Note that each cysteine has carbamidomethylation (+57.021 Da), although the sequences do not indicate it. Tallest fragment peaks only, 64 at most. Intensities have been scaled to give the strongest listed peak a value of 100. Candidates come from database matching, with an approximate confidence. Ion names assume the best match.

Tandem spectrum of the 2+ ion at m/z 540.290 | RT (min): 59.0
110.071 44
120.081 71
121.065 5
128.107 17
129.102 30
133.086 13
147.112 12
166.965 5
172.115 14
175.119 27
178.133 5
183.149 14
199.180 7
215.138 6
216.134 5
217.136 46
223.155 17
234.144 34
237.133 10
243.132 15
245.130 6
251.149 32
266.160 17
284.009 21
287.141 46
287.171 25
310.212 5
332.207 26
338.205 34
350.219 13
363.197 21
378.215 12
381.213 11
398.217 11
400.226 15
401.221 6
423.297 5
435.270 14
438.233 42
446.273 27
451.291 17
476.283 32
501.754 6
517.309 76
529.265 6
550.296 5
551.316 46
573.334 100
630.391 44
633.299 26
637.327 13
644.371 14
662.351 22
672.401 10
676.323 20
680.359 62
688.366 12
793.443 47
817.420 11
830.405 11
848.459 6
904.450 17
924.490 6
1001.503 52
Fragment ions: 147.11 y1+ +K, 234.14 y2+ +S, 381.21 y3+ +F, 438.23 y4+ +G, 551.32 y5+ +L, 680.36 y6+ +E, 793.44 y7+ +L, 924.49 y8+ +M, 287.14 b2+ +[+42.0106]-LM, 400.23 b3+ +L, 529.27 b4+ +E, 129.10 y1-H2O+, 216.13 y2-H2O+, 363.20 y3-H2O+, 662.35 y6-H2O+, 128.11 a1+, 120.08 imm(F)
Candidate: [+42.0106]-LMLELGFSK
Estimated probability: 99%
Mods: acetylation on the N-terminus | Formula: C50H82N10O14S | Monoisotopic mass: 1078.5733 Da | Intensity explained: 34% | Cleavages seen: 8 of 8 | Source protein: Ribonucleoside-diphosphate reductase subunit M2 (RRM2, P31350) | Residues whose order the peaks leave open: none

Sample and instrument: Origin (species): Homo sapiens. Protease used: trypsin. The peptide ions were fragmented by HCD.